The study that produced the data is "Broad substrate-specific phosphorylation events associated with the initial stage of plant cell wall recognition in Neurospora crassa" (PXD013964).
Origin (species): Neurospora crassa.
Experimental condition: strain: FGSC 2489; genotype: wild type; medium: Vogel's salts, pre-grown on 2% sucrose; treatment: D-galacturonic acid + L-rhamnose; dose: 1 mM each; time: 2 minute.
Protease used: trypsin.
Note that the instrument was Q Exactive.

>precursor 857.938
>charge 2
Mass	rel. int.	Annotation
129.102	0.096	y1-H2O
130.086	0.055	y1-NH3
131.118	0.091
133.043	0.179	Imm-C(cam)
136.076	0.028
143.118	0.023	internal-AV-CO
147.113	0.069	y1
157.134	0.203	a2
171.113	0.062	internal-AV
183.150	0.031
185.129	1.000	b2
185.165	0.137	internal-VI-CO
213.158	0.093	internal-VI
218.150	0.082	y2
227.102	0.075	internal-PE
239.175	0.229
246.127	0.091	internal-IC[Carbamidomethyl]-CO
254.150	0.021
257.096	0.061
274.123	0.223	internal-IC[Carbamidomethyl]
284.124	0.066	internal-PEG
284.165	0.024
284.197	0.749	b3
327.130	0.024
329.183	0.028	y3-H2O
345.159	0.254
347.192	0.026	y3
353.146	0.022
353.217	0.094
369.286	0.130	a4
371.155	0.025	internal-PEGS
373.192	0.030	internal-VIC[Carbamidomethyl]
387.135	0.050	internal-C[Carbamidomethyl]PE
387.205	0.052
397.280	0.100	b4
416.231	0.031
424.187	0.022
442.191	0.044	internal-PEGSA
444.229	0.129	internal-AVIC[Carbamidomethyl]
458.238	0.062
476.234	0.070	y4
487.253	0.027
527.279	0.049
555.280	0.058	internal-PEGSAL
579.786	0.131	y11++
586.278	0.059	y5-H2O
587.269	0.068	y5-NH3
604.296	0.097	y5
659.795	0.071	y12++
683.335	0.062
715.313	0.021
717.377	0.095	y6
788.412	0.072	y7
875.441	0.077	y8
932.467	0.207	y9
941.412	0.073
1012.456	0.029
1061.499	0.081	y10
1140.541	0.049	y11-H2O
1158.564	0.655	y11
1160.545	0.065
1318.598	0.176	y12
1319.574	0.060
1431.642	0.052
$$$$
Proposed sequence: IAVIC[Carbamidomethyl]PEGSALQEEAK - secure
Modifications: carbamidomethylation on C5
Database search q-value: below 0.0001
Taxon: Neurospora crassa
Order taken from the database: I1-A2